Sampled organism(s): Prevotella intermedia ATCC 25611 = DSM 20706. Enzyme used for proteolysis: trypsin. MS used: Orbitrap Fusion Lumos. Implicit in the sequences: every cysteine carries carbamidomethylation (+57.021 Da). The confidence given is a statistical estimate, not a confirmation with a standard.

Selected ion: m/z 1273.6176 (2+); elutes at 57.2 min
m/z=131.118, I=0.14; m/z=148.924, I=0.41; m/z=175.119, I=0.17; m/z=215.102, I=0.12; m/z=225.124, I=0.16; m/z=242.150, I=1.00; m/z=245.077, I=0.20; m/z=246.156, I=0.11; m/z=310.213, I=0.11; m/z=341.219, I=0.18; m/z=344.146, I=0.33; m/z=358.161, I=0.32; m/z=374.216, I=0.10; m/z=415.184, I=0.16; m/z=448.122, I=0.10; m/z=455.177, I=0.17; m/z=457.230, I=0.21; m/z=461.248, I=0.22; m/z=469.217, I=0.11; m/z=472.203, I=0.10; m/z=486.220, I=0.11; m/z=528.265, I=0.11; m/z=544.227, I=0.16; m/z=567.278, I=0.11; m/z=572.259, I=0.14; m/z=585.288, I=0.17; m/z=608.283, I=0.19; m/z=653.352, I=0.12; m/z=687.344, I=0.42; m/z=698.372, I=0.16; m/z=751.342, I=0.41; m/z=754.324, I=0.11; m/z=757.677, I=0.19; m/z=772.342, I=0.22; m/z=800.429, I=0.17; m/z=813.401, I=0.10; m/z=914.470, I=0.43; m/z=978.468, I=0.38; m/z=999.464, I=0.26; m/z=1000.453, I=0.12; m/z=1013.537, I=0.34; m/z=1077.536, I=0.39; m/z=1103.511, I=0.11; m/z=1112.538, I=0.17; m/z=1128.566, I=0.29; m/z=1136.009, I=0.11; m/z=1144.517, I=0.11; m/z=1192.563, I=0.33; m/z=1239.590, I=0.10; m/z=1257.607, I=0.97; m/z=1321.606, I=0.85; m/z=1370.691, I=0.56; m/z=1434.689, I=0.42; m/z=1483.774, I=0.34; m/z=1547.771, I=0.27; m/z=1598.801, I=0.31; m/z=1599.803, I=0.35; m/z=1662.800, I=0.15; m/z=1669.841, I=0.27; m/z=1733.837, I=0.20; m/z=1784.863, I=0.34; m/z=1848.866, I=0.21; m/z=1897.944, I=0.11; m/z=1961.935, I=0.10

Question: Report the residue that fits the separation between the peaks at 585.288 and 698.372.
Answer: The step is 113.084; leucine or isoleucine (L/I) has residue mass 113.084 and matches it.

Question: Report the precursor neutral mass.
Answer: 2545.221 Da, where the mass equals 2 times (m/z − 1.00728).

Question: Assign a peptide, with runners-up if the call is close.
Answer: LQVDELDADLIEDVNIE(+14.02)M(+15.99)SQAR (0.90)

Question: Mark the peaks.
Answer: 242.150 = b2, 1257.607 = y11-CH4SO, 1321.606 = y11, 1370.691 = y12-CH4SO, 914.470 = y8-CH4SO, 1434.689 = y12, 687.344 = y6-CH4SO, 751.342 = y6, 1077.536 = y9, 978.468 = y8, 1599.803 = y14-CH4SO isotope, 1013.537 = y9-CH4SO, 1483.774 = y13-CH4SO, 1784.863 = y16-CH4SO, 1192.563 = y10, 344.146 = VDE internal, 358.161 = DEL internal, 1598.801 = y14-CH4SO, 1128.566 = y10-CH4SO, 1669.841 = y15-CH4SO, 1547.771 = y13, 999.464 = b9, 461.248 = y4, 457.230 = VDEL internal, 1848.866 = y16, 1733.837 = y15, 245.077 = DE internal, 608.283 = y5, 341.219 = b3, 585.288 = b5, 800.429 = y7-CH4SO, 175.119 = y1, 1112.538 = b10, 225.124 = b2-NH3, 415.184 = LDAD internal, 698.372 = b6, 1662.800 = y14, 215.102 = VD internal, 567.278 = b5-H2O, 246.156 = y2, 1103.511 = y19++, 1897.944 = y17-CH4SO, 472.203 = QVDE internal, 374.216 = y3, 1961.935 = y17, 813.401 = b7

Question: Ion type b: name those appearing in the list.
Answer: b2, b3, b5, b6, b7, b9 and b10.

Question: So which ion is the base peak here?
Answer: m/z 242.150 corresponds to b2, i.e. the first 2 residues (LQ), charge 1+.

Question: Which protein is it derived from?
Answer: Magnesium transporter CorA (CTI16_01820, A0A3R8N5C1), residues 199 to 220; it is shared, with other genes numbering 4.

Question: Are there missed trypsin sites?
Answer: No missed cleavages.